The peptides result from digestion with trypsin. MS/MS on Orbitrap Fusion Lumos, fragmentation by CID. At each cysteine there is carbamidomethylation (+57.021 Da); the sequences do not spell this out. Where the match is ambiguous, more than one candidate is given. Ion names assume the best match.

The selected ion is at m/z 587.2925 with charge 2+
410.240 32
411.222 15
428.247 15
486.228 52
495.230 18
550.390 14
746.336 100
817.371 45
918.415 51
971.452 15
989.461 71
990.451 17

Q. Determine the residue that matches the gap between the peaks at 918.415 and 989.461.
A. Gap 71.046: alanine (A), residue mass 71.037.

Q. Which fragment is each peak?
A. 746.336 is y6, 989.461 is y9, 486.228 is y9-H2O^2, 918.415 is y8, 817.371 is y7, 410.240 is b5-H2O, 495.230 is y9^2, 428.247 is b5, 971.452 is y9-H2O, 411.222 is y3

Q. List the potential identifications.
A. AIATAYGDYTK
Estimated confidence: very strong, 99%

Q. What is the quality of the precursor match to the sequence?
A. m/z (calc) = 587.2930; error = -0.8 ppm.

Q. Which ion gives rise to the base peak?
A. The ion at m/z 746.336 is y6, corresponding to the last 6 residues (YGDYTK), charge 1+.